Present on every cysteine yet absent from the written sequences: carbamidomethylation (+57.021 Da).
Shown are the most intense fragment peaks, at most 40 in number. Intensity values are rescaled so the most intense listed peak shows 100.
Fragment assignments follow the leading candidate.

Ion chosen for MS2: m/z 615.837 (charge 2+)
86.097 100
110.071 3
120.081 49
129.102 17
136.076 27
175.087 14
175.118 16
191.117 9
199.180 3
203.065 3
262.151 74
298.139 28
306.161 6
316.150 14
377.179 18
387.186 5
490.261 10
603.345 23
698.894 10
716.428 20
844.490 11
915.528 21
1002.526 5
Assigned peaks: 175.118 y1 +R, 262.151 y2 +S, 377.179 y3 +N[Deamidated], 490.261 y4 +I, 603.345 y5 +L, 716.428 y6 +I, 844.490 y7 +Q, 915.528 y8 +A, 203.065 b2 +DS, 316.150 b3 +I, 387.186 b4 +A, 298.139 b3-H2O, 86.097 imm(L/I)
Assignment: DSIAQILIN[Deamidated]SR
Confidence: near certain
Modified residues: deamidation on N9
Chemical formula: C52H91N15O19
Matched intensity: 70%
From protein: Fumarate hydratase class I (PP_0897, Q88PF3)
Protein's organism: Pseudomonas putida
Residues the ladder does not order: D1-S2

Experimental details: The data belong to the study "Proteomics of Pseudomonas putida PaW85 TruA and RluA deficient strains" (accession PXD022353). Organism(s): Pseudomonas putida KT2440. Experimental condition: strain: PaW85 (KT2440 isogenic); material: whole cells; genotype: rluA deletion; medium: M9 glucose + casamino acids; time: mid-log phase. Protein digestion was performed with trypsin. Measurements were performed with LTQ Orbitrap XL as the instrument.